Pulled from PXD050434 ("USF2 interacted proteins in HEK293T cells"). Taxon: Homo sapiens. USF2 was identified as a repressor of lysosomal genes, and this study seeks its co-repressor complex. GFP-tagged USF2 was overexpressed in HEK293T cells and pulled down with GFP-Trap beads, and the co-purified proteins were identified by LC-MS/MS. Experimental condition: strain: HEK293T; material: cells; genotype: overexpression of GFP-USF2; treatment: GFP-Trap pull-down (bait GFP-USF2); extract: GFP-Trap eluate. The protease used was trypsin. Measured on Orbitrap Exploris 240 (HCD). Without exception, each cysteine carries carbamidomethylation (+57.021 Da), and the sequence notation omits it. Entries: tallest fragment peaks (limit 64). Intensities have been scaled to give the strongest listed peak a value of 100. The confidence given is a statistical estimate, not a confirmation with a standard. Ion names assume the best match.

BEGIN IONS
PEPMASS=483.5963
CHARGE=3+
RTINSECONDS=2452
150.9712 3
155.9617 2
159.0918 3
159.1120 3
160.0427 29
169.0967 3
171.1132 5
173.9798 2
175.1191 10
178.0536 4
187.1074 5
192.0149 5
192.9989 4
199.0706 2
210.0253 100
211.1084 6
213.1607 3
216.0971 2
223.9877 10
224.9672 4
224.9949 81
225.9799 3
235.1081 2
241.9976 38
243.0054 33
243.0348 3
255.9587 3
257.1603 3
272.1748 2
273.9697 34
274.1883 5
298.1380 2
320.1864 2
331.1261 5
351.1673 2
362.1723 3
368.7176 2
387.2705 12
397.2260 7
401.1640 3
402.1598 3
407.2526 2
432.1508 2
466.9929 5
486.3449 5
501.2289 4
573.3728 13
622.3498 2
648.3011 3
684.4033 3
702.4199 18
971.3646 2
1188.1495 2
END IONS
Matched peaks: 171.1132 b2, 175.1191 y1, 257.1603 y2-NH3, 274.1883 y2, 387.2705 y3, 486.3449 y4, 501.2289 b5, 573.3728 y5, 648.3011 b6, 684.4033 y6-H2O, 702.4199 y6
Call: VASQDFVESVLVR (near certain)
Modifications: none
Chemical formula: C64H105N17O21
Explained intensity: 15%
Bond coverage: 9 of 12
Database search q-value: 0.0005
From protein: Target of Myb1 membrane trafficking protein (TOM1, O60784)
Species: Homo sapiens
Stretches of unproven order: V1-A2, S3-D5